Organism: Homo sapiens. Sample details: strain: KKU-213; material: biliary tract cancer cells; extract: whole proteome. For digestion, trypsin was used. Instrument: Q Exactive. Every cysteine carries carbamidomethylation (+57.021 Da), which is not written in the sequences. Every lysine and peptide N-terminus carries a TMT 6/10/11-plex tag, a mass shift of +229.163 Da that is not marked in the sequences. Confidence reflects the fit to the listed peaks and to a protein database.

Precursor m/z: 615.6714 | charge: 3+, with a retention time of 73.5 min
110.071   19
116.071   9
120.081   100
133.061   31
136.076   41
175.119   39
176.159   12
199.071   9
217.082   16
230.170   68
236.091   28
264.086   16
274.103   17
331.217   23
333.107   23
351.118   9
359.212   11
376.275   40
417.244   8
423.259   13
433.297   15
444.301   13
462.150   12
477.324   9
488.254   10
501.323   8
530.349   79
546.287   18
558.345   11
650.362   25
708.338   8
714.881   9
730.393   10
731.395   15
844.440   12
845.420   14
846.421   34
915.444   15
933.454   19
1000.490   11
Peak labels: y1 (175.12), y3 (417.24), y4 (546.29), y8 (1000.49), b1 (359.21), b2 (488.25), b3²⁺ (423.26), b7²⁺ (650.36), b8²⁺ (714.88), a1 (331.22), tag ion (230.17)
Call: EEKPIEDEIER
Conf.: 99%
Modified residues: only the fixed ones
Theoretical neutral mass: 1843.9933 Da
Share of listed intensity explained: 27%
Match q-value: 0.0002
Stretches of unproven order: P4-D7, I9-E10